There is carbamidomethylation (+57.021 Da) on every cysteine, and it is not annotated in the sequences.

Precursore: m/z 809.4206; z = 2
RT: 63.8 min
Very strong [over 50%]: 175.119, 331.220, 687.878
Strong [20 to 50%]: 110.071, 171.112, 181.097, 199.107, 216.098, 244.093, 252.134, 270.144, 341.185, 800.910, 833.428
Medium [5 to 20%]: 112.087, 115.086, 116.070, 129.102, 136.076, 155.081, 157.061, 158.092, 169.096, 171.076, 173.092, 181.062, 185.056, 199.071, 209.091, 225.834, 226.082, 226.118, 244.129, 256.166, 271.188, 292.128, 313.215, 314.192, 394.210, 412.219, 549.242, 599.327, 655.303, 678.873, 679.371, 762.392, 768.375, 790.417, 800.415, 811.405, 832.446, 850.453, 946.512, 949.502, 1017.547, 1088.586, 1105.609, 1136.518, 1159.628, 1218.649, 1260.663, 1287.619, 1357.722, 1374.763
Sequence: NEPTAAAIAYGLDRR
Match probability: 90%
Lower-ranked matches: none close
Mass error: -0.3 ppm
Explained intensity: 76%
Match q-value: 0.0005
Precursor neutral mass: 1616.827 Da
Cleavage: one end was not made by the enzyme
Fragment assignments: 175.119 [y1] | 331.220 [y2] | 850.453 [y7] | 1105.609 [y10] | 687.878 [y13++] | 244.093 [b2] | 655.303 [b7] | 1287.619 [b13] | 158.092 [y1-NH3] | 314.192 [y2-NH3] | 599.327 [y5-NH3] | 762.392 [y6-NH3] | 832.446 [y7-H2O] | 833.428 [y7-NH3] | 946.512 [y8-NH3] | 1017.547 [y9-NH3] | 1088.586 [y10-NH3] | 1159.628 [y11-NH3] | 1260.663 [y12-NH3] | 1357.722 [y13-NH3] | 678.873 [y13-H2O++] | 226.082 [b2-H2O] | 216.098 [a2] | 800.415 [p-H2O++] | 800.910 [p-NH3++] | 155.081 [int TA-H2O] | 171.112 [int GL] | 173.092 [int TA] | 181.097 [int PT-H2O] | 199.107 [int PT] | 226.118 [int TAA-H2O] | 244.129 [int TAA] | 252.134 [int PTA-H2O] | 256.166 [int AAI] | 270.144 [int PTA] | 292.128 [int AYG] | 412.219 [int PTAAA] | 112.087 [Imm-R-NH3] | 136.076 [Imm-Y] | 679.371 [y13-H2O++ M+1]

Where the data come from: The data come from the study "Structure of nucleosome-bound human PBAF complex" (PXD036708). The biological source of the sample is Homo sapiens. Structural study of the recombinant 13-subunit human PBAF chromatin remodeling complex bound to an in vitro acetylated nucleosome in the ADP-BeF3 state. Cross-linking mass spectrometry of the PBAF-nucleosome complex supported cryo-EM model building; the three runs are repeat injections of one cross-linked sample. The protein sample was treated with trypsin for digestion. Mass spectrometer: Q Exactive. Fragmentation method: HCD.